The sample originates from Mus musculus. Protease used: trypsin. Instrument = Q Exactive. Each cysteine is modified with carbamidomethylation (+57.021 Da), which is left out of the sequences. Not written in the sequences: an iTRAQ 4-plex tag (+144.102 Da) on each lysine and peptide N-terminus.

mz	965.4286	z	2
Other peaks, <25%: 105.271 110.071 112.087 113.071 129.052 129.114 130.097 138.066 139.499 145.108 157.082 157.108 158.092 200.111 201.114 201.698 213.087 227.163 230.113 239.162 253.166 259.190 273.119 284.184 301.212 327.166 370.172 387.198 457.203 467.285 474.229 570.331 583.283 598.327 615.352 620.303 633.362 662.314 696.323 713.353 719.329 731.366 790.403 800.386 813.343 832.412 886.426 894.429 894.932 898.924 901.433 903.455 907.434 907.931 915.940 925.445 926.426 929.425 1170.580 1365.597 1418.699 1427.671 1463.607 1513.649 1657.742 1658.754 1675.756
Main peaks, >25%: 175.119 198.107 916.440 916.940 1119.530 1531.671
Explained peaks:
175.119 y1
387.198 y3
474.229 y4
662.314 y6
719.329 y7
832.412 y8
903.455 y9
1119.530 y11
1365.597 y13
301.212 b1
157.108 y1-H2O
158.092 y1-NH3
273.119 y2-NH3
370.172 y3-NH3
457.203 y4-NH3
886.426 y9-NH3
1531.671 y15-H3PO4
467.285 b3-H3PO4
598.327 b4-H3PO4
713.353 b5-H3PO4
800.386 b6-H3PO4
929.425 b7-H3PO4
1170.580 b10-H3PO4
1657.742 b15-H3PO4
916.440 parent-H3PO4 2+
213.087 PD internal
112.087 imm(R-NH3)
129.114 imm(R)
145.108 tag ion
916.940 parent-H3PO4 2+ iso1
1658.754 b15-H3PO4 iso1
First choice: RPS[Phospho]MDSEALGSTSPDR [almost certain]
Modified residues: phosphorylation on S3
Elemental formula: C71[13C]3H125N23[15N]O32PS
Calculated mass: 1928.8421 Da
Share of listed intensity explained: 60%
Cleavages seen: 10 of 15
Protein: Rho guanine nucleotide exchange factor 17 (Arhgef17, Q80U35)
Organism: Mus musculus
Measured neutral mass: 1928.843 Da
Residues the ladder does not order: P2-S3, M4-D5, S6-E7, S11-T12, P14-D15